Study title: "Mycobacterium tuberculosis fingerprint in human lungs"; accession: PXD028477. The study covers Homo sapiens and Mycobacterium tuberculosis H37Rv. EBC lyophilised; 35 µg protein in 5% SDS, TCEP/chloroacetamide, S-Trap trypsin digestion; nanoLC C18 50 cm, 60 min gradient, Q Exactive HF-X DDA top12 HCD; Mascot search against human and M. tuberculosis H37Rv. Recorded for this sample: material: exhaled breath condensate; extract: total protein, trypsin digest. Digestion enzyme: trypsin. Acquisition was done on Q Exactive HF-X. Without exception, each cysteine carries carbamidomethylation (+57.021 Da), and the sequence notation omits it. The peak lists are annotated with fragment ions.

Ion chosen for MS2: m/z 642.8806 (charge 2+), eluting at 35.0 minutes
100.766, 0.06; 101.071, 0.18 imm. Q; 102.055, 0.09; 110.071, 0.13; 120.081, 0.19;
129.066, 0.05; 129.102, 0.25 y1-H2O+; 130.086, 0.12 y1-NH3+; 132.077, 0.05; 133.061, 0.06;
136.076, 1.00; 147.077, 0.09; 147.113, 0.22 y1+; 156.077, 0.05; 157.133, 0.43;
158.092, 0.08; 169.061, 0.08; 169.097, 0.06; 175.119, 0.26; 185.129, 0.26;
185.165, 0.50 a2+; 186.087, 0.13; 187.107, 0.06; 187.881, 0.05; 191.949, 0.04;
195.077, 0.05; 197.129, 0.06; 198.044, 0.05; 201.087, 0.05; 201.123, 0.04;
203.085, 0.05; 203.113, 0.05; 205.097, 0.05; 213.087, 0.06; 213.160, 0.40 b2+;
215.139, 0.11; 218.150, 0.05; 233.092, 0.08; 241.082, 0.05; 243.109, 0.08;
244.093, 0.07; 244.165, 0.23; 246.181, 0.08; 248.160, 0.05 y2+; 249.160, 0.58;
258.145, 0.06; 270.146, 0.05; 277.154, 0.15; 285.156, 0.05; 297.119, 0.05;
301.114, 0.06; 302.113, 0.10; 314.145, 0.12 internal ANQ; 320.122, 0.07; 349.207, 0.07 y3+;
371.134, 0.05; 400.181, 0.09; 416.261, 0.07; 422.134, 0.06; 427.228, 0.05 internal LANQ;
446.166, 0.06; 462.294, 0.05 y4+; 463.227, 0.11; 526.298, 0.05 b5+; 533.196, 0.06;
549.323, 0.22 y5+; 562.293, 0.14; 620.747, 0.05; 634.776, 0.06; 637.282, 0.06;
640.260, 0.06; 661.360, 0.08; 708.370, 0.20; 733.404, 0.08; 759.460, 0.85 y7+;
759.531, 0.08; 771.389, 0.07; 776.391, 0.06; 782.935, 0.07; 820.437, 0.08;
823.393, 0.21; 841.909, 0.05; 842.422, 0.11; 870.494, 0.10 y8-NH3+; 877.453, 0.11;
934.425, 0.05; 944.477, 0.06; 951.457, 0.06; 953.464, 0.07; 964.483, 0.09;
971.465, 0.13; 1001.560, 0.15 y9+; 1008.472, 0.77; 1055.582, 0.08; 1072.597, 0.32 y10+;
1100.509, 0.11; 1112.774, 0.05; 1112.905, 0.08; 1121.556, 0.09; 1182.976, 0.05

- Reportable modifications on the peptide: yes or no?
  No modification to report.

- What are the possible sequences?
  VLANQPISLTTK
Conf.: almost certain, 99%

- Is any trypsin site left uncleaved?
  None present.

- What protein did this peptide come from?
  DNA ADP-ribosyl glycohydrolase (darG, O53605, Mycobacterium tuberculosis), residues 251 to 262.